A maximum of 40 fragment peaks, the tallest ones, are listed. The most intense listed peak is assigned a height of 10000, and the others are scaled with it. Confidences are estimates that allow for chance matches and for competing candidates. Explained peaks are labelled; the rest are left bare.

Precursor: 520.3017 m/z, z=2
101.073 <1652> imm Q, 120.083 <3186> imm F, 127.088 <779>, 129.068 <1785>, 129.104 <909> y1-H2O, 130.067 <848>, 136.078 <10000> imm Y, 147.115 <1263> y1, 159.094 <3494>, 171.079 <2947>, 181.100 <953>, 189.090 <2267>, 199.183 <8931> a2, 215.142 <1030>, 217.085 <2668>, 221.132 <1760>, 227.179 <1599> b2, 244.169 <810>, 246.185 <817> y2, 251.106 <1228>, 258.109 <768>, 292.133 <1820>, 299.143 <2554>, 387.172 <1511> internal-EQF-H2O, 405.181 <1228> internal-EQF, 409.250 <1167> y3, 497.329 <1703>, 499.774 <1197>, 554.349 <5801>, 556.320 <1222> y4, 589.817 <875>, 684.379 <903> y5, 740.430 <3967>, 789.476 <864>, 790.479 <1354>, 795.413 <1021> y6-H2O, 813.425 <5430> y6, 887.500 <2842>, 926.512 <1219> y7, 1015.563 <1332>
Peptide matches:
1. LIEQFYVK | 0.99
Theoretical neutral mass: 1038.5750 Da | Intensity explained: 48% | Backbone bonds with an ion: 7 of 7 | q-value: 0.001 | Taxon: Brochothrix thermosphacta | Specificity: one end was not made by the enzyme | Order taken from the database: none

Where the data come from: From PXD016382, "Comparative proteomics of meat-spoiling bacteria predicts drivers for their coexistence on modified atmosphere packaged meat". Recorded for this sample: material: bacterial cells; medium: meat simulation medium; time: exponential growth phase. Digestion of the proteins employed trypsin. Mass spectrometer Q Exactive HF-X, fragmentation HCD.